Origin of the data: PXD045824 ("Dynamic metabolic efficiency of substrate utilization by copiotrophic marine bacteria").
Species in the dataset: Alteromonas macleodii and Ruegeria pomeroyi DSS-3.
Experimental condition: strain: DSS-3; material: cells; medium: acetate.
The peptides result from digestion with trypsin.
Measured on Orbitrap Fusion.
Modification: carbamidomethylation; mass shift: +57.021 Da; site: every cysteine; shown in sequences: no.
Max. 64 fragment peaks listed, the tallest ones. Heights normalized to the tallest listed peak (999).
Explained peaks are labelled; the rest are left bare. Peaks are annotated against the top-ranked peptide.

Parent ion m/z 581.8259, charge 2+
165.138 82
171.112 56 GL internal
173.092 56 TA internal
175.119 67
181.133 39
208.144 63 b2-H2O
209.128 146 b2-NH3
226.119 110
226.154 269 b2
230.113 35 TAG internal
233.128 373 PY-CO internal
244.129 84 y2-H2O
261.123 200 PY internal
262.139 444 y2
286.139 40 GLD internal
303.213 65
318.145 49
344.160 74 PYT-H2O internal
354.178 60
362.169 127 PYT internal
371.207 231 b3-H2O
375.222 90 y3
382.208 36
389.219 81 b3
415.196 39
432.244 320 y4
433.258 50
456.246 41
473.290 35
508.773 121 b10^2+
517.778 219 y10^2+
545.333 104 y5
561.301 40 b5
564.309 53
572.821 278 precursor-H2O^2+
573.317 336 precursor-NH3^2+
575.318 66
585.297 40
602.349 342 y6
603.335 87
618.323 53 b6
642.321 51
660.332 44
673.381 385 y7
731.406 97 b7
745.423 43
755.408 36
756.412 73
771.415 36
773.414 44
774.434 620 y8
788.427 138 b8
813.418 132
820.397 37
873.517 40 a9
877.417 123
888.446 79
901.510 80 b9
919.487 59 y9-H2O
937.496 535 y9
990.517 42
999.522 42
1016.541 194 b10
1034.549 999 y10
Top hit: KPYTAGLGLDK 99%
Formula: C53H87N13O16
Matched intensity: 81%
From protein: Dihydrolipoyl dehydrogenase (lpdA, Q5LXD1)
Protein positions: 270-280
Precursor neutral mass: 1161.637 Da
Residues the ladder does not order: none